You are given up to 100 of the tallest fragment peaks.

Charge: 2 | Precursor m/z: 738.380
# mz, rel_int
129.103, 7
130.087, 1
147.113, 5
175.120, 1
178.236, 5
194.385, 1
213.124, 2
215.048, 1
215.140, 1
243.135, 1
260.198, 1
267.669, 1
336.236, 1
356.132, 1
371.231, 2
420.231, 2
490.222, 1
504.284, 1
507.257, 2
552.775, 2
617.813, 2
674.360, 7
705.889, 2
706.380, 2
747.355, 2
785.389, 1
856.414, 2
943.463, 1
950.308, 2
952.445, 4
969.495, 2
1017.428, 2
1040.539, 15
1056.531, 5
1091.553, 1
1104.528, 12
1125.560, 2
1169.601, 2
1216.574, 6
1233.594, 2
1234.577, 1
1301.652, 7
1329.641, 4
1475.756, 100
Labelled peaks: y1 147.113 | y2 260.198 | y3 420.231 | y4 507.257 | y9 1091.553 | b2 243.135 | b7 785.389 | b8 856.414 | b9 969.495 | b10 1056.531 | b11 1216.574 | b12 1329.641 | y1-H2O 129.103 | y1-NH3 130.087 | y6-NH3 674.360 | a2 215.140 | a12 1301.652 | parent 1475.756
Candidate sequences:
#1 LEAARDEALSC[Carbamidomethyl]LK (99%)
Chemical formula: C61H106N18O22S
Monoisotopic mass: 1474.7450 Da
Bond coverage: 8 of 12
From protein: Uncharacterized protein C05D11.1-like (LOC113501061, A0A7E5WAX2)
Precursor neutral mass: 1474.745 Da

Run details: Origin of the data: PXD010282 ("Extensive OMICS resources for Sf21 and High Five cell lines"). Species listed for the study: Spodoptera frugiperda and Trichoplusia ni. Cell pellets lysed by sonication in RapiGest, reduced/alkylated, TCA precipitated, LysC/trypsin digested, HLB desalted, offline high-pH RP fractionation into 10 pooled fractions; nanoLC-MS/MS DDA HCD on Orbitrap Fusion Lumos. The sample: strain: High Five; material: cells; extract: tryptic peptides, high pH reversed-phase prefractionated; method: MaxQuant Andromeda peak list, HCD FTMS. The peptides come from proteins digested with trypsin. Peaks come from MaxQuant's processed lists, in which most multiply charged fragments are given as 1+.